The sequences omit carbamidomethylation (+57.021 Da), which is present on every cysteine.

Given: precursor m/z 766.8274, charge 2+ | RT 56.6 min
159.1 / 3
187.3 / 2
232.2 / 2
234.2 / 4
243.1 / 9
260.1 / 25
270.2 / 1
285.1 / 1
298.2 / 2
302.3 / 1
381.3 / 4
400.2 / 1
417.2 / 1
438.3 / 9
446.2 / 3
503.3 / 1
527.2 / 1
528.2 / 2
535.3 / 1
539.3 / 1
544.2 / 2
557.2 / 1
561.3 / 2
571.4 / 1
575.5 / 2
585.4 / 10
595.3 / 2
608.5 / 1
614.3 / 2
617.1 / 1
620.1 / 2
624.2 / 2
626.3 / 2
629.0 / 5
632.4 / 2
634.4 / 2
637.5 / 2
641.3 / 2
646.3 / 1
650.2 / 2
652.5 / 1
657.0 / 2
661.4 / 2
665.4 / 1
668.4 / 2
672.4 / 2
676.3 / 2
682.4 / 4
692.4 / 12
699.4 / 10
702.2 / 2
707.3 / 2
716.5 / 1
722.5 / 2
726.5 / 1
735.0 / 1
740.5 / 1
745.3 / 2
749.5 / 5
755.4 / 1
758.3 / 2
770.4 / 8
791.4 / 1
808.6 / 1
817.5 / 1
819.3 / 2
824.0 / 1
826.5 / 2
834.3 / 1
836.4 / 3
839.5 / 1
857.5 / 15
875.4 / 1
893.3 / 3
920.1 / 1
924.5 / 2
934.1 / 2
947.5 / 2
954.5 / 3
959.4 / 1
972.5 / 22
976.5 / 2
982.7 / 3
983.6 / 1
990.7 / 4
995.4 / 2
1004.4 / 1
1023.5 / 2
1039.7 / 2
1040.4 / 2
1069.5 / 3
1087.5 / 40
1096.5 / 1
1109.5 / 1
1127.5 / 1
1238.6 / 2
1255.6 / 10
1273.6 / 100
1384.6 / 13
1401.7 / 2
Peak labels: y(2)+ 234.2; y(3)+ 381.3; y(4)+ 438.3; y(5)+ 585.4; y(6)+ 699.4; y(7)+ 770.4; y(8)+ 857.5; y(9)+ 972.5; y(10)+ 1087.5; y(11)+ 1273.6; b(2)+ 260.1; b(3)+ 446.2; b(4)+ 561.3; y(6)-NH3+ 682.4; y(9)-H2O+ 954.5; y(10)-H2O+ 1069.5; y(11)-H2O+ 1255.6; y(12)-NH3+ 1384.6; y(12)-H2O++ 692.4; b(2)-NH3+ 243.1; immonium W 159.1
Candidate: MQWDDSANFGFSK [99%]
Calculated mass: 1531.6402 Da
Mass error: +0.0 ppm
Matched intensity: 69%
Backbone bonds with an ion: 10 of 12
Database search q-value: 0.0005
Source protein: Amino acid transporter heavy chain SLC3A2 isoform X1 (SLC3A2, A0A6J0TWY0)
Position in protein: 444-456
Residues whose order the peaks leave open: M1-Q2, S12-K13

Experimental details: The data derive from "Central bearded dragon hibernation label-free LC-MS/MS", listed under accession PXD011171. The sample is from Pogona vitticeps. The proteins underwent trypsin digestion. Instrument = Orbitrap Fusion Lumos. Fragment m/z values are accurate only to about 0.5.